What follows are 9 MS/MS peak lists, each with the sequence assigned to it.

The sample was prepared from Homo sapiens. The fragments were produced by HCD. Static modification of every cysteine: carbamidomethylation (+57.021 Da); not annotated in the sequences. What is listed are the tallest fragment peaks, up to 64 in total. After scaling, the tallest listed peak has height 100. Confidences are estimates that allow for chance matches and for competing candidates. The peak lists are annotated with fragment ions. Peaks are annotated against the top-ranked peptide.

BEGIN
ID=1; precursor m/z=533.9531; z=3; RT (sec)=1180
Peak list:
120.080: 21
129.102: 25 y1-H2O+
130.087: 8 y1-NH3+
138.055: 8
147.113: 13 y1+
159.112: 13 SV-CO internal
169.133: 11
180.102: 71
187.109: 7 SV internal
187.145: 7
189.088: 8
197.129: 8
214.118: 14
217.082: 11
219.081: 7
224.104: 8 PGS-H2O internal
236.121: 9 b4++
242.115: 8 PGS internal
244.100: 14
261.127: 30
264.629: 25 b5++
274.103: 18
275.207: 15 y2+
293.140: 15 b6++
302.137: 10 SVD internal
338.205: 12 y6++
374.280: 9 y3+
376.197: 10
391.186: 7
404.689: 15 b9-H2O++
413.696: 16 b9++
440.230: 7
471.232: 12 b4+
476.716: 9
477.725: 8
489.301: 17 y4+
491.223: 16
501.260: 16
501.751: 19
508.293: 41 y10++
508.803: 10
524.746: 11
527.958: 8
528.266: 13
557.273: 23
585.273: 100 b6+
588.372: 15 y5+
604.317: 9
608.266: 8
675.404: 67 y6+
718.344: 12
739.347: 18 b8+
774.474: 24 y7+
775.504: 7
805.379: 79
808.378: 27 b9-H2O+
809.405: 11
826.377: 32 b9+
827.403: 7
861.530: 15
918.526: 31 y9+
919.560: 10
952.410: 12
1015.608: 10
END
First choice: REGQGGPGSVSVDVKK, probability 0.99
PTMs: none | Formula: C66H114N22O24 | Mass error: -0.1 ppm | Precursor neutral mass: 1598.837 Da

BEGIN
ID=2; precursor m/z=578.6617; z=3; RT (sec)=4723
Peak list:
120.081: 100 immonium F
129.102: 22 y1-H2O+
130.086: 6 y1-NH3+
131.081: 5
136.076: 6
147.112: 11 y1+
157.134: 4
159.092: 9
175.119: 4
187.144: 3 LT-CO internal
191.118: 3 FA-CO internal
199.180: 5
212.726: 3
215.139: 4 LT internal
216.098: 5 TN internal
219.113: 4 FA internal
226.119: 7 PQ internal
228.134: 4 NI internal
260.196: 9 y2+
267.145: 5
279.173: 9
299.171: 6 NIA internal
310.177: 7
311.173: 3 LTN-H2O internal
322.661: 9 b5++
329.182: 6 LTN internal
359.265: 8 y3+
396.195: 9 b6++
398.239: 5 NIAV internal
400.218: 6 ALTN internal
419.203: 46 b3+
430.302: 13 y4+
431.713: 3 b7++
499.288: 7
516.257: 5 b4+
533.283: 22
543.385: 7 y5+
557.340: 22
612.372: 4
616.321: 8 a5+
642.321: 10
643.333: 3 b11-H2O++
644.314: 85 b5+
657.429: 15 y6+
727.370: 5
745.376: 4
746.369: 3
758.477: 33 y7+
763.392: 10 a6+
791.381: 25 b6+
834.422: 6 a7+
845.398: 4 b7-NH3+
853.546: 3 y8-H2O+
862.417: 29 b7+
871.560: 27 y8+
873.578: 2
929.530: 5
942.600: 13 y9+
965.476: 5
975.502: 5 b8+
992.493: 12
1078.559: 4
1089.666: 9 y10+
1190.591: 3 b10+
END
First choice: RFDPQFALTNIAVLK with an M+1 precursor, probability 0.90
PTMs: none | Formula: C81H129N21O21 | Precursor neutral mass: 1732.963 Da (M+1 peak)

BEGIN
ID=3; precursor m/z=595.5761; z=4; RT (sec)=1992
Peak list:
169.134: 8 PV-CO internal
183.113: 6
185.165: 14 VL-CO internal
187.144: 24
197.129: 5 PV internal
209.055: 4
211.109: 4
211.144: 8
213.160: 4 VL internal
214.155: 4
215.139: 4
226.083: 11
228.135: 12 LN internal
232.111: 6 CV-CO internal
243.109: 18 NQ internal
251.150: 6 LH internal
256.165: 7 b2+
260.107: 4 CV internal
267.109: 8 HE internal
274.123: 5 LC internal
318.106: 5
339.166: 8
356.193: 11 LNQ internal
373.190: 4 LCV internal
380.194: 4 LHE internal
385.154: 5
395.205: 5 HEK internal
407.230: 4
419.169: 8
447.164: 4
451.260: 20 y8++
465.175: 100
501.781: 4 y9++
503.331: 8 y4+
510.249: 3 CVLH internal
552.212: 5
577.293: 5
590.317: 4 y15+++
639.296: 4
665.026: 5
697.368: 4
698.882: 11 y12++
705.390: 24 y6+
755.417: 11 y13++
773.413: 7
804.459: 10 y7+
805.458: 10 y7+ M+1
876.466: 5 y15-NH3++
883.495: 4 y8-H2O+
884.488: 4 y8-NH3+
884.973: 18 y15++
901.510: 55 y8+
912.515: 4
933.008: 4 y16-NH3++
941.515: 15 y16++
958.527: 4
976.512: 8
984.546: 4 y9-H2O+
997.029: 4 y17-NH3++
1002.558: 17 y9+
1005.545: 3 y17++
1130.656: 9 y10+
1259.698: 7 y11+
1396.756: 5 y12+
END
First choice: [Carbamyl]-VLNQLCVLHEKTPVSDRVTK, probability 0.99
PTMs: carbamylation on the N-terminus | Formula: C102H175N31O32S | Mass error: +0.5 ppm | Precursor neutral mass: 2378.275 Da

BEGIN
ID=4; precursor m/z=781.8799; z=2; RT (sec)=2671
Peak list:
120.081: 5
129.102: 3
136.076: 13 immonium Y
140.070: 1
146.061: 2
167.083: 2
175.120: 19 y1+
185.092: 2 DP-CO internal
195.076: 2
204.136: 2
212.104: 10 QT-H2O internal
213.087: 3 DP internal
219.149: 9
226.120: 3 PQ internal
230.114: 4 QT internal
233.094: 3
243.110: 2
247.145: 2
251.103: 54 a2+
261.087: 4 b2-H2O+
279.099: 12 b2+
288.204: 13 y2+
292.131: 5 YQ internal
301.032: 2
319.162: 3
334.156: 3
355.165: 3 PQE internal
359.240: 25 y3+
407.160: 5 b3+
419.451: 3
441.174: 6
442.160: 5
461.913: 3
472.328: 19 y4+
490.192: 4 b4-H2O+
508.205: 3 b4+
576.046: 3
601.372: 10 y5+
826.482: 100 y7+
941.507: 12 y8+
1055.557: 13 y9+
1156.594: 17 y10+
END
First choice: DYQTNDPQELALR, probability 0.99
PTMs: none | Formula: C66H103N19O25 | Mass error: +5.1 ppm | Precursor neutral mass: 1561.745 Da

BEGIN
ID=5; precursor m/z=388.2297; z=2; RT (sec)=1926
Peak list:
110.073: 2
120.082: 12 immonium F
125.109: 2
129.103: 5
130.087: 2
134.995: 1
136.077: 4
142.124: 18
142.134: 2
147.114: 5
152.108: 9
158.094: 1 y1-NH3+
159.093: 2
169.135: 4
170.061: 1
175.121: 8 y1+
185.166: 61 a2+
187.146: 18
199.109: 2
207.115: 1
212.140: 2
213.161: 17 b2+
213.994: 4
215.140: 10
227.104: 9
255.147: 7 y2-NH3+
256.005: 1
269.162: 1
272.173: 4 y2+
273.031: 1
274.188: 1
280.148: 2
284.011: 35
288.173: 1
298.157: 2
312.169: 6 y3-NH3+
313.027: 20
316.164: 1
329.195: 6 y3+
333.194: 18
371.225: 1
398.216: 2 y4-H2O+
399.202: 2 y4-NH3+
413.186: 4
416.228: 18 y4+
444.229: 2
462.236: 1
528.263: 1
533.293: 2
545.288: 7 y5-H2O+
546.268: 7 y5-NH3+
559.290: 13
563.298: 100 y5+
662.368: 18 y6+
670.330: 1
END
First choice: IVFSGPR, probability 0.99
PTMs: none | Formula: C36H58N10O9 | Mass error: +7.8 ppm | Precursor neutral mass: 774.445 Da

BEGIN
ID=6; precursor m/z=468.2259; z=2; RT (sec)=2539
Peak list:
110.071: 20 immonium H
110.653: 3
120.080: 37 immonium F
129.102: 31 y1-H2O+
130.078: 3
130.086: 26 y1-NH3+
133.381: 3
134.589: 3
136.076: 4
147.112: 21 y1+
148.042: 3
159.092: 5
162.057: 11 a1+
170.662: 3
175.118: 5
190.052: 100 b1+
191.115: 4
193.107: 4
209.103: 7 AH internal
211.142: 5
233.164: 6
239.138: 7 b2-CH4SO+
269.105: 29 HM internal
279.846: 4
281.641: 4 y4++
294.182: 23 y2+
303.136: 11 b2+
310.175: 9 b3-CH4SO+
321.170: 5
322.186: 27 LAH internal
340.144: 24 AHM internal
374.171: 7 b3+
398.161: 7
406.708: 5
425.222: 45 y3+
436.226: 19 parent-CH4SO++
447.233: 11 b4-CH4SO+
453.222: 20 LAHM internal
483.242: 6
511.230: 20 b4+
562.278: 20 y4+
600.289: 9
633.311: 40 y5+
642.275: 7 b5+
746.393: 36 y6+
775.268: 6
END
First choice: [Acetyl]-M[Oxidation]LAHMFK, probability 0.99
PTMs: acetylation on the N-terminus and oxidation on M1 | Formula: C42H66N10O10S2 | Mass error: -3.5 ppm | Precursor neutral mass: 934.437 Da

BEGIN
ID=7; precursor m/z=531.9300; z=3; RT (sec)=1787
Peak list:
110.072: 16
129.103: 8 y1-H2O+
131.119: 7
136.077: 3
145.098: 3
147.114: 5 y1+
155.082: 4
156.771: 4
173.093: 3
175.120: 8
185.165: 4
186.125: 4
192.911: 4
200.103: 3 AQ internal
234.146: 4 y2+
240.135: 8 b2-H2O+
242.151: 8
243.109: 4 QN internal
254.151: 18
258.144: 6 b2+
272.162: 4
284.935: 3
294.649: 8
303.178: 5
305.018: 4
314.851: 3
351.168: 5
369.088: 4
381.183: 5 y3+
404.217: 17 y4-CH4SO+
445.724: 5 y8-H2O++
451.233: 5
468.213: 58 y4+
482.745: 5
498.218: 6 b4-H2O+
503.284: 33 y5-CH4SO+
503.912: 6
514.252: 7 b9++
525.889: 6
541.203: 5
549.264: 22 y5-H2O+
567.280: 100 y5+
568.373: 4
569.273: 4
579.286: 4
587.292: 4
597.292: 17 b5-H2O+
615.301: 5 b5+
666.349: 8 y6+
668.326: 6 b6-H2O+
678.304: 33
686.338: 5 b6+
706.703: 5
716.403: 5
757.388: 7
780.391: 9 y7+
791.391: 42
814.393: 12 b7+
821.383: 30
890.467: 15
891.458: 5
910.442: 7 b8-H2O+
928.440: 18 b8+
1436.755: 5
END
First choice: EKEEVAQNVVSM[Oxidation]SK, probability 0.99
PTMs: oxidation on M12 | Formula: C65H112N18O26S | Mass error: -2.1 ppm | Precursor neutral mass: 1592.768 Da

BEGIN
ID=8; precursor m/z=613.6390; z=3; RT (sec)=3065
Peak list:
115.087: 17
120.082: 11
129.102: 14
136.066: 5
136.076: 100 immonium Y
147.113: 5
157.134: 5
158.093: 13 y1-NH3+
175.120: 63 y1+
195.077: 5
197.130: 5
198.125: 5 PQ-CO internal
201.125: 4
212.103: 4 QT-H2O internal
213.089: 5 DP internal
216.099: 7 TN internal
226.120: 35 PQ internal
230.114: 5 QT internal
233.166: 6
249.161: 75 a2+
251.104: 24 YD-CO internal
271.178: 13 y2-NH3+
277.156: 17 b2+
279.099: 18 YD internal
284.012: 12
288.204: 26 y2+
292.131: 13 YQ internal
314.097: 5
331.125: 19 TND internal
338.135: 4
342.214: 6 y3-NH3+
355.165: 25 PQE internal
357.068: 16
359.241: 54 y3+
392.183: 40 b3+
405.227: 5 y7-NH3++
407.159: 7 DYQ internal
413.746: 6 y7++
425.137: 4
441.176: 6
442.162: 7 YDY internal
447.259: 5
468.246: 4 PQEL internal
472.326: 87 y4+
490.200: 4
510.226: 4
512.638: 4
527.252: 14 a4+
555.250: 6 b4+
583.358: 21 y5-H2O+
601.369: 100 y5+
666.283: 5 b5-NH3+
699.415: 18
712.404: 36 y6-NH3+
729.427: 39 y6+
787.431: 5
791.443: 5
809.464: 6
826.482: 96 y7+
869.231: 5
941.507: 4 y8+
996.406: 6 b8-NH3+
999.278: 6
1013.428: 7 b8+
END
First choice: LYDYQTNDPQELALR, probability 0.99
PTMs: none | Formula: C81H123N21O28 | Mass error: +5.7 ppm | Precursor neutral mass: 1837.895 Da

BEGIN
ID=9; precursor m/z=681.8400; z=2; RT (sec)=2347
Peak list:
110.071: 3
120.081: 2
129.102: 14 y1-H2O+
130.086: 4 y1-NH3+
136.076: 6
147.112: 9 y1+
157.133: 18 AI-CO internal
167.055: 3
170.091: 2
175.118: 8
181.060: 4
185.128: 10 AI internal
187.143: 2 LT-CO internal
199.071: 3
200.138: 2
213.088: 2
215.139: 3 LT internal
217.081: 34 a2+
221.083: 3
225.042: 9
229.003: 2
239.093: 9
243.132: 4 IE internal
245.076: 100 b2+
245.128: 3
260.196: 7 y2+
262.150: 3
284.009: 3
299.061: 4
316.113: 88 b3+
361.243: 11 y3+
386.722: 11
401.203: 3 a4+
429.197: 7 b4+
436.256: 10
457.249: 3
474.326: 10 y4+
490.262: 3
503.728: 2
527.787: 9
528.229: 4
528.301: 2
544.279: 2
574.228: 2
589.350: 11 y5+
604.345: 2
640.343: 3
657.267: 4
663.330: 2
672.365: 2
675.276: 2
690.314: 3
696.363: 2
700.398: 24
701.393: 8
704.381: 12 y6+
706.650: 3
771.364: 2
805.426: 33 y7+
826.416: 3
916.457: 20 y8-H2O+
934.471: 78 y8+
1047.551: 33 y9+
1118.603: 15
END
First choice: DEAIETDDLTIK, probability 0.90
PTMs: none | Formula: C57H95N13O25 | Mass error: +6.8 ppm | Precursor neutral mass: 1361.665 Da